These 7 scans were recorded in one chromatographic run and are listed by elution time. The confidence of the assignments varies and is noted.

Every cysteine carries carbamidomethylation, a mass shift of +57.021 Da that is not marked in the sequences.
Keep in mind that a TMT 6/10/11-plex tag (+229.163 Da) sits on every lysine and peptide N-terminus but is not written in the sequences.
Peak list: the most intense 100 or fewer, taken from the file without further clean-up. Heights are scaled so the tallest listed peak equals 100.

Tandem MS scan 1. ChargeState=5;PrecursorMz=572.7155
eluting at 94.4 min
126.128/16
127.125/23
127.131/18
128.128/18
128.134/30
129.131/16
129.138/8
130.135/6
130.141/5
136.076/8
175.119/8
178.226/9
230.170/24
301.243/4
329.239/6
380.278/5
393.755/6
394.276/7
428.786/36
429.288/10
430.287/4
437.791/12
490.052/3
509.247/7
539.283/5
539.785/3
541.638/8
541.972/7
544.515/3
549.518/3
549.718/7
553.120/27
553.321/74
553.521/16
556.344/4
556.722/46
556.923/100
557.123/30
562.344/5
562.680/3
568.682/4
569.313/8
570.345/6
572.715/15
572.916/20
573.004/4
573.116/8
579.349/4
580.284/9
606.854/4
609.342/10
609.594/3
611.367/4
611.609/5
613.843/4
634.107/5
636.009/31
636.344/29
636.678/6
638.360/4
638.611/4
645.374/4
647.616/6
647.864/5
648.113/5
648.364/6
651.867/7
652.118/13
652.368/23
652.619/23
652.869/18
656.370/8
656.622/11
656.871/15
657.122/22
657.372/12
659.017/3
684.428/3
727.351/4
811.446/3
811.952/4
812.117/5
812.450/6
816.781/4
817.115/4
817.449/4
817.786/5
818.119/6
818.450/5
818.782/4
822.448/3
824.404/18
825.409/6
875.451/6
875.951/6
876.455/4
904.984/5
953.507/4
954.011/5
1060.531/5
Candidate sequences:
1. VTKS[+79.9663]PGETSKPRPFAGGGYR: 0.98
Ion assignments:
mz,ion
553.321,precursor-H3PO4^5+i
428.786,b4-H3PO4^2
636.009,y16^3
128.134,reporter
636.344,y16^3+i
553.120,precursor-H3PO4^5
230.170,whole tag
127.125,reporter
572.916,precursor^5+i
824.404,y8
128.128,reporter
127.131,reporter
553.521,precursor-H3PO4^5+2i
126.128,reporter
129.131,reporter
572.715,precursor^5
429.288,b4-H3PO4^2+i
580.284,y6
573.116,precursor^5+2i
541.638,y13^3
175.119,y1
569.313,precursor-NH3^5
129.138,reporter
136.076,imm(Y)
541.972,y13^3+i
509.247,y5
394.276,b3^2
825.409,y8+i
636.678,y16^3+2i
329.239,b1
812.450,y13^2+i
570.345,b7-H3PO4^2
130.135,reporter
130.141,reporter
954.011,y16^2+i
1060.531,y10-NH3
904.984,y15^2
539.283,y10^2
301.243,a1
727.351,y7
953.507,y16^2
811.952,y13^2
539.785,y10^2+i
822.448,b17^3

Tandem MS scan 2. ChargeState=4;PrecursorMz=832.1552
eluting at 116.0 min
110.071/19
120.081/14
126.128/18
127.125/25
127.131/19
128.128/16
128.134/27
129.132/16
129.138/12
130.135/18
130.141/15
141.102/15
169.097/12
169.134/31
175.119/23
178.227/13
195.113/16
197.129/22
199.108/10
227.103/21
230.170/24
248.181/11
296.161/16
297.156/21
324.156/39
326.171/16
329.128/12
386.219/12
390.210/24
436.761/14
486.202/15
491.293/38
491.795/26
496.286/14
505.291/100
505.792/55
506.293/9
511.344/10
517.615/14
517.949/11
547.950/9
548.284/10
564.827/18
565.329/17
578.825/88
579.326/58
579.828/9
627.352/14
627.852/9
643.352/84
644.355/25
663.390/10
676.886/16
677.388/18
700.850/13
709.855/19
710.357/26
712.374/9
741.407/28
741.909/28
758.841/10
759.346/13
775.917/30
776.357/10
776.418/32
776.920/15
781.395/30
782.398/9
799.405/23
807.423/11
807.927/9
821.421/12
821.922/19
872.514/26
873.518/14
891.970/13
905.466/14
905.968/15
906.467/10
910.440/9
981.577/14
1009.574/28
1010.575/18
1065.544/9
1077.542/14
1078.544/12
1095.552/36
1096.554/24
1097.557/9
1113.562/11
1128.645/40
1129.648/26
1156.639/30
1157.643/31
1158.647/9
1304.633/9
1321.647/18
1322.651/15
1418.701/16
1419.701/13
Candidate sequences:
1. RANTLSHFPVECPAPPEPAQSS[+79.9663]PGVSQR: 0.95
2. RANTLSHFPVECPAPPEPAQS[+79.9663]SPGVSQR: 0.05
Ion assignments for the first candidate:
mz,ion
505.291,b7^2
578.825,b8^2
643.352,y6
579.326,b8^2+i
505.792,b7^2+i
1128.645,a8
324.156,PPE internal
1095.552,y11-H3PO4
1157.643,b8+i
169.134,PV-CO internal
1156.639,b8
741.909,b11^2+i
741.407,b11^2
1009.574,b7
128.134,reporter
872.514,b6
1129.648,a8+i
710.357,y14-H3PO4^2+i
644.355,y6+i
127.125,reporter
230.170,whole tag
1096.554,y11-H3PO4+i
390.210,y3
175.119,y1
799.405,y8-H3PO4
197.129,PV internal
227.103,PE internal
297.156,PAQ internal
127.131,reporter
709.855,y14-H3PO4^2
110.071,imm(H)
821.922,b12^2+i
126.128,reporter
677.388,b10^2+i
130.135,reporter
1010.575,b7+i
1321.647,y13-H3PO4
195.113,PP internal
129.132,reporter
326.171,PVE internal
676.886,b10^2
128.128,reporter
1418.701,y14-H3PO4
905.968,b14^2+i
130.141,reporter
1322.651,y13-H3PO4+i
486.202,PVEC internal
141.102,PA-CO internal
436.761,b6^2
905.466,b14^2
496.286,b7-H2O^2
873.518,b6+i
627.352,b9^2
120.081,imm(F)
981.577,a7
1419.701,y14-H3PO4+i
759.346,y14^2+i
386.219,b8^3
129.138,reporter
821.421,b12^2
329.128,CPA internal
169.097,PA internal
906.467,b14^2+2i
548.284,b12^3+i
758.841,y14^2
199.108,PE-CO internal
579.828,b8^2+2i
1097.557,y11-H3PO4+2i
1158.647,b8+2i
547.950,b12^3
506.293,b7^2+2i
627.852,b9^2+i
712.374,y7-H3PO4

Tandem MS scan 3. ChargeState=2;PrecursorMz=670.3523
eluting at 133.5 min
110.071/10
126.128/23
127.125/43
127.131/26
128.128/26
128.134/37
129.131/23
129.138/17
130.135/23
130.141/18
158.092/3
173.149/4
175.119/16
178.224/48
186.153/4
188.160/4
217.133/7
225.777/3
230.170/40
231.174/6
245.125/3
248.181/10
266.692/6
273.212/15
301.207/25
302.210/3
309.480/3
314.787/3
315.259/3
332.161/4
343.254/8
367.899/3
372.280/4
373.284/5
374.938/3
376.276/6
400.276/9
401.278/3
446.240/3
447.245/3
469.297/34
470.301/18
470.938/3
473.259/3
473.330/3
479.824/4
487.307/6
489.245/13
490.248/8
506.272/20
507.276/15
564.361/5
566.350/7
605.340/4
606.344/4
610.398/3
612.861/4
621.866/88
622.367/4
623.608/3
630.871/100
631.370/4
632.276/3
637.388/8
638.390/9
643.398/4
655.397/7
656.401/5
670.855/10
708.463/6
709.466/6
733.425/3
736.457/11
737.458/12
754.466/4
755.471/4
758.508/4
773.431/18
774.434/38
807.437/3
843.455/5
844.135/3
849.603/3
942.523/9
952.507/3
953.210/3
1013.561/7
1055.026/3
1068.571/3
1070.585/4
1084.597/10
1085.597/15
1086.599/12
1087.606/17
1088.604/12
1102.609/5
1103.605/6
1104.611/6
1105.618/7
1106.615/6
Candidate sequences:
1. AVS[+79.9663]PAVPFSR: 0.99
Ion assignments:
mz,ion
127.125,reporter
230.170,whole tag
128.134,reporter
469.297,b3-H3PO4
128.128,reporter
127.131,reporter
301.207,b1
129.131,reporter
126.128,reporter
130.135,reporter
506.272,y4
470.301,b3-H3PO4+i
130.141,reporter
773.431,y7
129.138,reporter
175.119,y1
273.212,a1
489.245,y4-NH3
736.457,b6-H3PO4
400.276,b2
490.248,y4-NH3+i
637.388,b5-H3PO4
566.350,b4-H3PO4
231.174,whole tag+i
332.161,PFS internal
372.280,a2
605.340,y5
245.125,y2-NH3
302.210,b1+i
401.278,b2+i
158.092,y1-NH3

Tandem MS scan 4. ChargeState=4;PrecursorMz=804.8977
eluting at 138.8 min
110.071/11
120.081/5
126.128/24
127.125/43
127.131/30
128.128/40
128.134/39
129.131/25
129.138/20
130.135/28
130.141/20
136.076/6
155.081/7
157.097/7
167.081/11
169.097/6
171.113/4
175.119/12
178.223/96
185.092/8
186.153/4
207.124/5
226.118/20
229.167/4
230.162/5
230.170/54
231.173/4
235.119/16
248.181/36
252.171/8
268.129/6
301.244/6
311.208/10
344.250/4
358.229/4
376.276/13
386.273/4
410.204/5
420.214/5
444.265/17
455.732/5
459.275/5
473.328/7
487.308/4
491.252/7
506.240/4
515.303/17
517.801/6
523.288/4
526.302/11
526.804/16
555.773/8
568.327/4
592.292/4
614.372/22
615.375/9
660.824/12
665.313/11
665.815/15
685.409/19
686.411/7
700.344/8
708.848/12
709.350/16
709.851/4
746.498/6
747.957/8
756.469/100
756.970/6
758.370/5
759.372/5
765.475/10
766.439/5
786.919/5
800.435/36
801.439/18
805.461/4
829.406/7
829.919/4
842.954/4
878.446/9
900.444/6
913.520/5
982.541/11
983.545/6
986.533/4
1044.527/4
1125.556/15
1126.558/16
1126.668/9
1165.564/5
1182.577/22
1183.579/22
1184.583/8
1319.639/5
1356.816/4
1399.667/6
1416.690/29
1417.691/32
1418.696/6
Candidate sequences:
1. VDAVADLS[+79.9663]PTPSPAGIPHGPQAAGNHFQR: 0.75
2. VDAVADLSPTPS[+79.9663]PAGIPHGPQAAGNHFQR: 0.10
3. VDAVADLSPT[+79.9663]PSPAGIPHGPQAAGNHFQR: 0.10
Ion assignments for the first candidate:
mz,ion
230.170,whole tag
127.125,reporter
128.128,reporter
128.134,reporter
800.435,b6
1417.691,y13+i
127.131,reporter
1416.690,y13
130.135,reporter
129.131,reporter
126.128,reporter
1182.577,y11
1183.579,y11+i
614.372,b4
130.141,reporter
226.118,PAG internal
129.138,reporter
685.409,b5
801.439,b6+i
515.303,b3
444.265,b2
1126.558,y10+i
709.350,y13^2+i
1125.556,y10
175.119,y1
708.848,y13^2
110.071,imm(H)
982.541,b8-H3PO4
615.375,b4+i
1184.583,y11+2i
686.411,b5+i
829.406,y7
900.444,y8
1418.696,y13+2i
301.244,a1
983.545,b8-H3PO4+i
1399.667,y13-NH3
410.204,PSPAG internal
1319.639,y12
120.081,imm(F)
913.520,b7
758.370,y6
759.372,y6+i
231.173,whole tag+i
487.308,a3
709.851,y13^2+2i
506.240,y9-NH3^2
523.288,PSPAGI internal

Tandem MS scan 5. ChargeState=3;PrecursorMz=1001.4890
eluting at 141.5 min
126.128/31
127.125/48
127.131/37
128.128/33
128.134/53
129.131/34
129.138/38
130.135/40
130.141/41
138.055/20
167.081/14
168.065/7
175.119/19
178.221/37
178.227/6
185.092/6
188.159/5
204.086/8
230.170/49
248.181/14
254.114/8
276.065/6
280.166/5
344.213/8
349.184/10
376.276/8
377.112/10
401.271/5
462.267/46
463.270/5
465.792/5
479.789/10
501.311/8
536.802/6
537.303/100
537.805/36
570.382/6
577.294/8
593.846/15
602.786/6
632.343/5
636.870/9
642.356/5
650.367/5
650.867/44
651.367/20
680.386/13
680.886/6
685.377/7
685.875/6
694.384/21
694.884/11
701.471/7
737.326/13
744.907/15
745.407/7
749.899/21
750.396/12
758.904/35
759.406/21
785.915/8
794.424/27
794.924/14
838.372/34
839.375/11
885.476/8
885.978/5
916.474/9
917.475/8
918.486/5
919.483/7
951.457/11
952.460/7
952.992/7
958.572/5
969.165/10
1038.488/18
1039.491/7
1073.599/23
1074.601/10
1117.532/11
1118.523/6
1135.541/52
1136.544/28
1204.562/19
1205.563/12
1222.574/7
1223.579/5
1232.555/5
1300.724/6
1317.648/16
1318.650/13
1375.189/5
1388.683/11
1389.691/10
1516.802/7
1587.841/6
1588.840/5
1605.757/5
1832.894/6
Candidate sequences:
1. NKQEDLNSEALS[+79.9663]PSITCDLSSR: 0.99
Ion assignments:
mz,ion
537.303,b5^2
128.134,reporter
1135.541,y10
230.170,whole tag
127.125,reporter
462.267,y4
650.867,b7^2
130.141,reporter
130.135,reporter
129.138,reporter
127.131,reporter
537.805,b5^2+i
758.904,b9^2
838.372,y7
129.131,reporter
128.128,reporter
126.128,reporter
1136.544,y10+i
794.424,b10^2
1073.599,b5
749.899,b9-H2O^2
759.406,b9^2+i
694.384,b8^2
651.367,b7^2+i
1204.562,y11-H3PO4
175.119,y1
1038.488,y9
1317.648,y12-H3PO4
593.846,b6^2
794.924,b10^2+i
167.081,PS-H2O internal
1318.650,y12-H3PO4+i
737.326,y6
750.396,b9-H2O^2+i
1205.563,y11-H3PO4+i
839.375,y7+i
1117.532,y10-H2O
1388.683,y13-H3PO4
951.457,y8
694.884,b8^2+i
349.184,y3
1389.691,y13-H3PO4+i
479.789,b4^2
1074.601,b5+i
377.112,TCD internal
344.213,b1
885.476,b12-H3PO4^2
785.915,b10-NH3^2
577.294,y5
685.377,b8-H2O^2
701.471,b2
1039.491,y9+i
1516.802,b9
952.460,y8+i
1587.841,b10
185.092,PS internal
685.875,b8-H2O^2+i
1300.724,b7
602.786,y11-H3PO4^2
276.065,CD internal
885.978,b12-H3PO4^2+i
958.572,b4
463.270,y4+i
1588.840,b10+i
642.356,b7-NH3^2

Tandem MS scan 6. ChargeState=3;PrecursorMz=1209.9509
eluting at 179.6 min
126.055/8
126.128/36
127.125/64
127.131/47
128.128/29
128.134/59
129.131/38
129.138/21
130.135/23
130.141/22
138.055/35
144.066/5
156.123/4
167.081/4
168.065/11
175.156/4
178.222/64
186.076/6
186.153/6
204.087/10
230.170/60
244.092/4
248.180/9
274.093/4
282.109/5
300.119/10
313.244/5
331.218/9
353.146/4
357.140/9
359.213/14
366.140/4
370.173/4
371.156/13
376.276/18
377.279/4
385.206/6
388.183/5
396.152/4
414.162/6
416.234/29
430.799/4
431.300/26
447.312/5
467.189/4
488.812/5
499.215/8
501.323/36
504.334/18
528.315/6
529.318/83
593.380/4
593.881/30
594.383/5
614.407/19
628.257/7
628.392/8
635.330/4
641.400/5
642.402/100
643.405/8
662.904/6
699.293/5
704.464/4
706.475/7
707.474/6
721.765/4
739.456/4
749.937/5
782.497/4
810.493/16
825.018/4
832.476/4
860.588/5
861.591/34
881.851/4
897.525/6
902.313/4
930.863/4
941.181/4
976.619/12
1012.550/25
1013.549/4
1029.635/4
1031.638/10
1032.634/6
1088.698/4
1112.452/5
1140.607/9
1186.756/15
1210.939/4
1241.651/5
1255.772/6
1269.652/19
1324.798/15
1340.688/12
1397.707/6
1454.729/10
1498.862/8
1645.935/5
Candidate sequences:
1. EGLLPASDQEAGGPSDIFSSSS[+79.9663]PLDKGAK: 0.98
Ion assignments:
mz,ion
642.402,b4
529.318,b3
127.125,reporter
230.170,whole tag
128.134,reporter
127.131,reporter
129.131,reporter
126.128,reporter
501.323,a3
861.591,y4
593.881,y7^2
416.234,b2
128.128,reporter
431.300,y4^2
1012.550,b8
130.135,reporter
130.141,reporter
129.138,reporter
614.407,a4
1269.652,b10
504.334,y3
376.276,y1
810.493,b6
1186.756,y7
359.213,b1
371.156,PASD internal
1340.688,b11
976.619,y5
1454.729,b13
300.119,PSD internal
331.218,a1
1140.607,b9
357.140,GPSD internal
643.405,b4+i
628.392,y8-H3PO4^2
499.215,PASDQ internal
628.257,PASDQE internal
1397.707,b12
897.525,b7
1255.772,y8-H3PO4
282.109,PSD-H2O internal
488.812,y5^2
447.312,y2
1241.651,a10
594.383,y7^2+i
739.456,b5
244.092,DQ internal
832.476,y12-H3PO4^2
1013.549,b8+i
782.497,a6
377.279,y1+i

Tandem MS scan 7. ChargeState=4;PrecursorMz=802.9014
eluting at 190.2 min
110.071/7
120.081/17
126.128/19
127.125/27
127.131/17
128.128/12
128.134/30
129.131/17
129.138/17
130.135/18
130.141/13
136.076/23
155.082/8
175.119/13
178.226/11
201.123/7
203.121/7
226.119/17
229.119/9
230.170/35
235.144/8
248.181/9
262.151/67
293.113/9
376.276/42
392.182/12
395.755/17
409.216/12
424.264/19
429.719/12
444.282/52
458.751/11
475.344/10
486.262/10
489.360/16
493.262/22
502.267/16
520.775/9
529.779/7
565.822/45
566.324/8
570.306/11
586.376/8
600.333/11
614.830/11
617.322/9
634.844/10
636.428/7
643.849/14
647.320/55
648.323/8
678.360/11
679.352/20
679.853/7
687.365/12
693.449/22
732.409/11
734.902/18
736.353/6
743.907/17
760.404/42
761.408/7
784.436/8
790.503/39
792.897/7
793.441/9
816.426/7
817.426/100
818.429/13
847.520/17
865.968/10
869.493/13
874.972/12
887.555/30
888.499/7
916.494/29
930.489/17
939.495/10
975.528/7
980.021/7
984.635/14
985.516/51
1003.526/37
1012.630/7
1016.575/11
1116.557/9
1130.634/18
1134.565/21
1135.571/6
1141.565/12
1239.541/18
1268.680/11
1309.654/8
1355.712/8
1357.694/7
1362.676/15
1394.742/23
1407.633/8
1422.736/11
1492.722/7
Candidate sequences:
1. SESGGLGVSMVEYVLSSS[+79.9663]PADKLDSR: 0.95
Ion assignments:
mz,ion
817.426,b7
262.151,y2
647.320,b5
985.516,b9-H2O
565.822,y8^2
760.404,b6
1003.526,b9
230.170,whole tag
128.134,reporter
916.494,b8
127.125,reporter
136.076,imm(Y)
1134.565,b10
126.128,reporter
424.264,y5^2
130.135,reporter
1130.634,y8
129.131,reporter
129.138,reporter
847.520,y5
127.131,reporter
743.907,y12-H3PO4^2
1362.676,b12
643.849,y10-H3PO4^2
130.141,reporter
175.119,y1
869.493,PADKLD internal
818.429,b7+i
687.365,y11-H3PO4^2
874.972,y14-H3PO4^2
392.182,VEY internal
128.128,reporter
600.333,y9-H3PO4^2
732.409,a6
939.495,y15-H3PO4^2
1116.557,b10-H2O
229.119,VE internal
293.113,EY internal
793.441,y13-H3PO4^2
586.376,DKL internal
648.323,b5+i
566.324,y8^2+i
201.123,LS internal
888.499,a8
761.408,b6+i
975.528,a9
792.897,y12^2
736.353,y11^2
1135.571,b10+i

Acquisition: Organism: Mus musculus. Sample conditions: strain: mouse embryonic fibroblasts; material: cells; medium: 25 mM glucose medium; extract: Fe-NTA phosphopeptide enrichment; mixed genotypes: IRE1 knockout and IRE1 knockout with IRE1-HA re-expression. Enzyme: trypsin. Mass spectrometer Orbitrap Fusion Lumos, fragmentation HCD.